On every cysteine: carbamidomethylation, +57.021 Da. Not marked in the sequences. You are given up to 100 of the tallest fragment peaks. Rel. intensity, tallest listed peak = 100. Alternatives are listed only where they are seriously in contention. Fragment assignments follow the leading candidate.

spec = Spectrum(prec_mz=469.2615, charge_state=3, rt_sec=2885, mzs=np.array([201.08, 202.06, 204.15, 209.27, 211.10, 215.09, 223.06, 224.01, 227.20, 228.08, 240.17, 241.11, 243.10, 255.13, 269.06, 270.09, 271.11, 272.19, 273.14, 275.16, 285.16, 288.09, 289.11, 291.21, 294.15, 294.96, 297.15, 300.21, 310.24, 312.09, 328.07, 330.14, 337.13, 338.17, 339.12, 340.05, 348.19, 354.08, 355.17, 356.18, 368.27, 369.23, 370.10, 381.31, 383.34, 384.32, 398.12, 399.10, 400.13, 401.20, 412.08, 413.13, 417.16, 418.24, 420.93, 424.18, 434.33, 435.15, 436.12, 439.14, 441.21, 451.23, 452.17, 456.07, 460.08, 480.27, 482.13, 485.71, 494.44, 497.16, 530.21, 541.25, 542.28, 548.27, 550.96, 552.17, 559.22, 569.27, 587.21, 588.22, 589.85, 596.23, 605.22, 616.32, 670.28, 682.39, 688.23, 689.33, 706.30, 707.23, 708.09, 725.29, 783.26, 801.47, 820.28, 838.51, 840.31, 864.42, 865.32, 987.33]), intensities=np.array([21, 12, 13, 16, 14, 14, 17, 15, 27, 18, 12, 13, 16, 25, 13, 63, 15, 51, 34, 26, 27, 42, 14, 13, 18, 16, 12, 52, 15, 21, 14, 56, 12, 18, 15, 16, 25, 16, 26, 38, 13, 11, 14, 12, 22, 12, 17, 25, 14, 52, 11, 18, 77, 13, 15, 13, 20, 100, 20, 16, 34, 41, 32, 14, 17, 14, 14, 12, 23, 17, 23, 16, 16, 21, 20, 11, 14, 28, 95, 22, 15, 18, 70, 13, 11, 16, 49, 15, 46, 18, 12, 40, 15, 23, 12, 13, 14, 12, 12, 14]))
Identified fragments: y2 204.15 | y4 348.19 | y5 435.15 | y6 548.27 | y7 605.22 | y8 706.30 | y12^2 616.32 | b3 288.09 | b5 587.21 | b7 801.47 | b3-18 270.09 | b5-18 569.27 | b4 or b7^2 401.20 | y6-18 or b10^2 530.21 | y5 isotope 436.12 | b5 isotope 588.22 | y8 isotope 707.23
Shortlist:
- SSILWLTGLSGSGK	99%
Calculated monoisotopic mass: 1404.7613 Da; Bond coverage: 9 of 13; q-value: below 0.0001; Protein: Probable adenylyl-sulfate kinase (cysC, O34577)

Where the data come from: Sample species: Bacillus subtilis subsp. subtilis NCIB 3610 = ATCC 6051 = DSM 10. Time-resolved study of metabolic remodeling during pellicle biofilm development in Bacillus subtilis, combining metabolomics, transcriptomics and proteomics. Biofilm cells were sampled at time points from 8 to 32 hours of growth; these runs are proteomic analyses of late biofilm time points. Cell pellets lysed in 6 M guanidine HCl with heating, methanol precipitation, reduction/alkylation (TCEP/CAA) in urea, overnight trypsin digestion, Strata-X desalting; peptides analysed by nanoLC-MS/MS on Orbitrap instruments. Sample conditions: strain: NCIB 3610; material: pellicle biofilm cells; time: 28 h. The proteins underwent trypsin digestion. The method of fragmentation was HCD. Fragments were measured at unit resolution, so match them within 0.5 m/z.